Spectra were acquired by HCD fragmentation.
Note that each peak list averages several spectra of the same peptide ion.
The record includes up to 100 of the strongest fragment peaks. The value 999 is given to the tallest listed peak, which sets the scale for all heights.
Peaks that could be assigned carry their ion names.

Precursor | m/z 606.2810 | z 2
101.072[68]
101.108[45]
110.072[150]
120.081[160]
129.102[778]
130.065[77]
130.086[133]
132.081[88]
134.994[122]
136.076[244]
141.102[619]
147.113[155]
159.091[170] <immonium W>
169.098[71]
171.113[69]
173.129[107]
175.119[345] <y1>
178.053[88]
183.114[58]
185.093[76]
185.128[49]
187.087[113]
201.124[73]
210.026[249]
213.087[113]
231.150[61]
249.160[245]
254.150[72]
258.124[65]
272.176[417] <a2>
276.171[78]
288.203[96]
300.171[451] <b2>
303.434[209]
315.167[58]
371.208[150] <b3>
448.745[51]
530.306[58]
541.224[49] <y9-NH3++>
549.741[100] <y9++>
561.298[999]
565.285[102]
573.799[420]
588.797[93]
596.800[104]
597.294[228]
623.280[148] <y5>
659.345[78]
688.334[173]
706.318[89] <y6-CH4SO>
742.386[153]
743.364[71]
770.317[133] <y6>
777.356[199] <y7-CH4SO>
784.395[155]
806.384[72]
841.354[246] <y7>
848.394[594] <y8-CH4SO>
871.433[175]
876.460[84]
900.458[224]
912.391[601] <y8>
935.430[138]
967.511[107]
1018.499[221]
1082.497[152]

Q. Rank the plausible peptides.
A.
1) IWAAM[+15.9949]TAM[+15.9949]ER, very strong

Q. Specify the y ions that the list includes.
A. y1, y5, y6, y7, y8 and y9.

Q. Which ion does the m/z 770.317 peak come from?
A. Peak m/z 770.317 -> y6: the last 6 residues (MTAMER), charge 1+.

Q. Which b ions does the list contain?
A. b2 and b3.